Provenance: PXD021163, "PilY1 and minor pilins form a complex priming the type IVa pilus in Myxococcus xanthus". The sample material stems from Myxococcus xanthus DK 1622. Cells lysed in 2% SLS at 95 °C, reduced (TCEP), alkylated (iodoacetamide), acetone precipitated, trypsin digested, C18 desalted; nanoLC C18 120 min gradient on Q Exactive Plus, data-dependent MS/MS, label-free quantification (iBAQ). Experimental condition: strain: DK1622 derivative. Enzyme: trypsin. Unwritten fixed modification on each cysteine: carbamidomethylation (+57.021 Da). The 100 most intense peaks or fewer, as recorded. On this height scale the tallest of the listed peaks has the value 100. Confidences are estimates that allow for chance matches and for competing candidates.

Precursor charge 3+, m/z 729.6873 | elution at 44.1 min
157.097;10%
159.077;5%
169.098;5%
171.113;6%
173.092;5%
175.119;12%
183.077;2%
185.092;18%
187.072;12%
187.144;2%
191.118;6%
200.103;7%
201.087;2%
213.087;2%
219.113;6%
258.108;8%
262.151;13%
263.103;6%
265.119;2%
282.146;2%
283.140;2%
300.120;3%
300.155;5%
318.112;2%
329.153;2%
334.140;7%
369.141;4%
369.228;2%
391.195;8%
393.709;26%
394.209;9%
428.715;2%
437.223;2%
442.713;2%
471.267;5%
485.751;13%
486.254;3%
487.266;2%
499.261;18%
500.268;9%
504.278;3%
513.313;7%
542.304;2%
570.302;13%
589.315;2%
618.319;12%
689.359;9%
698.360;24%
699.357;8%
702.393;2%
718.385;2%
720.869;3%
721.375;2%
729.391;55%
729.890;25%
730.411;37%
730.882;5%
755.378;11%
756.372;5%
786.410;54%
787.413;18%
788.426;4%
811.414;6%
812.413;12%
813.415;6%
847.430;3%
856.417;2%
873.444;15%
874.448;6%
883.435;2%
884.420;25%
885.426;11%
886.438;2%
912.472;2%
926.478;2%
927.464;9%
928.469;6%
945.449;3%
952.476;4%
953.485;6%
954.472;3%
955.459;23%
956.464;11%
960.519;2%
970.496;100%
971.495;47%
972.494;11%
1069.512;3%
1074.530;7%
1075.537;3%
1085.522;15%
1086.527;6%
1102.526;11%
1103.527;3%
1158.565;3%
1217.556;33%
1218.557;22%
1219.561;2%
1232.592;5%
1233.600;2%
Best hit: GRDAVAQGEAFDPSPANIESR
Confidence in the match: very high, 99%
Modified residues: none; Formula: C91H143N29O34; Error: +2.2 ppm; Intensity explained: 78%; Cleavages seen: 17 of 20; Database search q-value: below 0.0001; Protein: Peptidase, M16B family member (MXAN_7497, Q1CVH3); Taxon: Myxococcus xanthus; Order taken from the database: G1-D3, A4-V5
Ions assigned: y1+ at 175.12 | y2+ at 262.15 | y3+ at 391.20 | y4+ at 504.28 | y5+ at 618.32 | y6+ at 689.36 | y7+ at 786.41 | y7++ at 393.71 | y8+ at 873.44 | y8++ at 437.22 | y9+ at 970.50 | y9++ at 485.75 | y10+ at 1085.52 | y11+ at 1232.59 | b3+ at 329.15 | b5+ at 499.26 | b6+ at 570.30 | b7+ at 698.36 | b8+ at 755.38 | b9+ at 884.42 | b9++ at 442.71 | b10+ at 955.46 | b11+ at 1102.53 | b12+ at 1217.56 | y8-NH3+ at 856.42 | y8-NH3++ at 428.72 | y9-H2O+ at 952.48 | a5+ at 471.27 | a6+ at 542.30 | a10+ at 927.46 | a11+ at 1074.53 | int(PS-CO) at 157.10 | int(DA-CO) at 159.08 | int(PA) at 169.10 | int(AV) at 171.11 | int(EA-CO) at 173.09 | int(EA-H2O) at 183.08 | int(PS) at 185.09 | int(DA) at 187.07 | int(AF-CO) at 191.12 | int(AQ) at 200.10 | int(EA) at 201.09 | int(DP) at 213.09 | int(AF) at 219.11 | int(GEA) at 258.11 | int(FD) at 263.10 | int(PSP) at 282.15 | int(PAN) at 283.14 | int(DPS) at 300.12 | int(AFD) at 334.14 | y7++ iso1 at 394.21 | y9++ iso1 at 486.25 | b5+ iso1 at 500.27 | b7+ iso1 at 699.36 | y7+ iso1 at 787.41 | y8+ iso1 at 874.45 | b9+ iso1 at 885.43 | a10+ iso1 at 928.47 | b10+ iso1 at 956.46 | y9+ iso1 at 971.50 | y9+ iso2 at 972.49 | a11+ iso1 at 1075.54 | y10+ iso1 at 1086.53 | b11+ iso1 at 1103.53 | b12+ iso1 at 1218.56 | b12+ iso2 at 1219.56 | y11+ iso1 at 1233.60